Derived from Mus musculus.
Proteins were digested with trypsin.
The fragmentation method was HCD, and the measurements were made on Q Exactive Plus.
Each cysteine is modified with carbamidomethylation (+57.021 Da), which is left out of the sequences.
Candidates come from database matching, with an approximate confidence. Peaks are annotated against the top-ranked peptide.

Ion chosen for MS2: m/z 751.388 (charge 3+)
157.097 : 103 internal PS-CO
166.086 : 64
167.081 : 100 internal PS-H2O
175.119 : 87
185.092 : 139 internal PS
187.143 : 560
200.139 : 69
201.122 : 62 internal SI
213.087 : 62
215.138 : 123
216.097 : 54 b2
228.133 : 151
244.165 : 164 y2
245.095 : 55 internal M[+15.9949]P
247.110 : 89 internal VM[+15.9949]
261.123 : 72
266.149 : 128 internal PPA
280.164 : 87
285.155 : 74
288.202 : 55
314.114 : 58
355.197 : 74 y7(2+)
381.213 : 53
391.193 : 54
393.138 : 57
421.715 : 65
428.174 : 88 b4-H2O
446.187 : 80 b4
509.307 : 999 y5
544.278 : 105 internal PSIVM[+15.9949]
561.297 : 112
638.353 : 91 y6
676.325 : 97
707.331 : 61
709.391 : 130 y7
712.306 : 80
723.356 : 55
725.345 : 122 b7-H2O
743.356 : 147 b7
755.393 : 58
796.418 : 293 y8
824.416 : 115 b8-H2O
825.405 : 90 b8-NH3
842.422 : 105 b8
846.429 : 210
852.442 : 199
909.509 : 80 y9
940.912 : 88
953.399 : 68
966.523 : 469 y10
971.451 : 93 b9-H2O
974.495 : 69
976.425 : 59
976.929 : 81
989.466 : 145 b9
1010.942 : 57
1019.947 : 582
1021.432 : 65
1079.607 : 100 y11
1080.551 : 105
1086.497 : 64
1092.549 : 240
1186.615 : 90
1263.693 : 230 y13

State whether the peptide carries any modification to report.
Yes. Modification entry: oxidation on M9.

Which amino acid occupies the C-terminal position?
K (lysine).

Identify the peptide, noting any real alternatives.
  QSTEPSIVM[+15.9949]PSIGLSAEPPAPK (secure)

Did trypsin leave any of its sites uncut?
None present.

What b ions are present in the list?
b2, b4, b7, b8 and b9.